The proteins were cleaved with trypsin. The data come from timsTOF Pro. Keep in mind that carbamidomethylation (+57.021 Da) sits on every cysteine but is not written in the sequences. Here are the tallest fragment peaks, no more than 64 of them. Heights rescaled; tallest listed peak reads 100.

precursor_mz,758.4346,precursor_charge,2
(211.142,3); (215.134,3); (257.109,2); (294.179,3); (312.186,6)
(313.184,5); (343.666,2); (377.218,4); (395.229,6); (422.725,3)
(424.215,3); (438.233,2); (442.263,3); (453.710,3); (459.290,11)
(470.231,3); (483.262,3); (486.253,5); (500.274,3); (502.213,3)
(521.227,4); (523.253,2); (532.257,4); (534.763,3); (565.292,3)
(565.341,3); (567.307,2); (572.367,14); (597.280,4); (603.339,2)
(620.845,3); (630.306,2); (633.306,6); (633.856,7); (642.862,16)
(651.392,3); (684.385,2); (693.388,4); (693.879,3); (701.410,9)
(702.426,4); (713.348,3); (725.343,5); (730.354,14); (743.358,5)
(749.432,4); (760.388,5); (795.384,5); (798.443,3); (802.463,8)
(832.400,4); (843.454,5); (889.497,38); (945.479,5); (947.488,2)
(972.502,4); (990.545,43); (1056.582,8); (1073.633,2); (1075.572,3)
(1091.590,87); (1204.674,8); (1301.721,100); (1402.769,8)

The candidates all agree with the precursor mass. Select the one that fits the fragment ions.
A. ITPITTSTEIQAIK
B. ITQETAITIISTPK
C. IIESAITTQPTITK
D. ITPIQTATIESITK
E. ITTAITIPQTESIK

Answer: A
b and y ions with a match: 11 for A, 2 for B, 3 for C, 5 for D and 2 for E.

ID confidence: 0.99
Peak annotations:
  211.142 internal-PI
  215.134 b2
  294.179 b3-H2O
  312.186 b3
  313.184 internal-IQA
  442.263 y4-NH3
  459.290 y4
  572.367 y5
  642.862 y12-NH3++
  684.385 y6-NH3
  701.410 y6
  749.432 precursor-H2O++
  802.463 y7
  889.497 y8
  990.545 y9
  1091.590 y10
  1204.674 y11
  1301.721 y12
  1402.769 y13